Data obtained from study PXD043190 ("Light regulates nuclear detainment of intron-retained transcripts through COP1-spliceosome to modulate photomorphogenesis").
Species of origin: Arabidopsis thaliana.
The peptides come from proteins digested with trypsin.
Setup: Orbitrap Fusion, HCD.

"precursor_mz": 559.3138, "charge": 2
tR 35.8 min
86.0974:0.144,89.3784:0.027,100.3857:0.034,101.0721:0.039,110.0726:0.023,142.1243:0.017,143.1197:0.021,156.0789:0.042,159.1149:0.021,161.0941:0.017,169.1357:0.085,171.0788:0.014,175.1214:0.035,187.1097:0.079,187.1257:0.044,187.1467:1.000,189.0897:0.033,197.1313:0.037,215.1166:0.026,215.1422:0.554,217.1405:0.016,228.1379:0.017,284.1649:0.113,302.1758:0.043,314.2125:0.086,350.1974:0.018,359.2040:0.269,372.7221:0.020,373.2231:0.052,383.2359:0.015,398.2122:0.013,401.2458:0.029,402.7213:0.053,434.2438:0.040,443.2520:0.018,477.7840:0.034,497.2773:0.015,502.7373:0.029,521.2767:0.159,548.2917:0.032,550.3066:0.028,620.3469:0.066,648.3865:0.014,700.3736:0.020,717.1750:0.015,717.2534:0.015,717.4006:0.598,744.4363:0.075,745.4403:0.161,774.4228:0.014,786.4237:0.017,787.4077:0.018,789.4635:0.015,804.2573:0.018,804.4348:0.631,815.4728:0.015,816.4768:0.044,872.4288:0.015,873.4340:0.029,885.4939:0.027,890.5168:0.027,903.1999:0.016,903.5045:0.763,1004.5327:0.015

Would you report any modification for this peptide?
No.

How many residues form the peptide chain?
It contains 11 residues.

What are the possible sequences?
TIVSPVSGTTR, probability 0.99

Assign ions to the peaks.
a2 (187.15); y9 (903.50); y8 (804.43); y7 (717.40); b2 (215.14); y7 2+ (359.20); y5 (521.28); imm L/I (86.10); internal VSP (284.16); b3 (314.21); internal VS (187.11); y6 (620.35); y8 2+ (402.72); y4 (434.24); b2-H2O (197.13); y1 (175.12); b4 (401.25); y9-H2O (885.49); internal VS-CO (159.11); y7-NH3 (700.37); y7-H2O 2+ (350.20); y9-H2O 2+ (443.25); y8-NH3 (787.41); y8-H2O (786.42); b4-H2O (383.24)

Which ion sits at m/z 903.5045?
Peak m/z 903.5045 -> y9: the last 9 residues (VSPVSGTTR), charge 1+.